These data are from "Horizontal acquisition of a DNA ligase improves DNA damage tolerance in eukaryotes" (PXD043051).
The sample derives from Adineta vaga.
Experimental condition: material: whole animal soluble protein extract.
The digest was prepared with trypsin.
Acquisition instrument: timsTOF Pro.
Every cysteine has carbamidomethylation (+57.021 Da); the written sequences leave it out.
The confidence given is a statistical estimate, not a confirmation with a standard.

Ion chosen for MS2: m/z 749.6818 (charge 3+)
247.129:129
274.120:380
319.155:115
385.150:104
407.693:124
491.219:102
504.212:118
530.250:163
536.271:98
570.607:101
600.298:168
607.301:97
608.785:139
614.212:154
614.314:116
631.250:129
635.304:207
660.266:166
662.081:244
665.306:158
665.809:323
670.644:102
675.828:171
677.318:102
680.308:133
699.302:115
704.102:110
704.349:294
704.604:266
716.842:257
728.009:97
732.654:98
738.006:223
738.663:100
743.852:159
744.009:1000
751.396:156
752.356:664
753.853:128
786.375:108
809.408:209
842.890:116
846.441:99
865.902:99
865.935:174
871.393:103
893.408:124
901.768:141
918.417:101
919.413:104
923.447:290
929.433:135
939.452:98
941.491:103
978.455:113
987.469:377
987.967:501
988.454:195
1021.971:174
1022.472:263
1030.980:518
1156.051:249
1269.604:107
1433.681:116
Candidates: {"WSENNIAYAESHDQALVGDK": "high"}
Monoisotopic mass: 2246.0240 Da; Mass error: -0.2 ppm; Order not fixed by the main ion series: E3-N4, A9-K20
Interpreted peaks: b2 = 274.120, b3-H2O = 385.150, b5-NH3 = 614.212, b5 = 631.250, y12++ = 635.304, y13++ = 716.842, y14-NH3++ = 743.852, precursor-NH3+++ = 744.009, y14++ = 752.356, y16++ = 865.935, y18-H2O++ = 978.455, y18++ = 987.469, y18++ isotope = 987.967, y19-H2O++ = 1021.971, y19-NH3++ = 1022.472, y19++ = 1030.980, y12 = 1269.604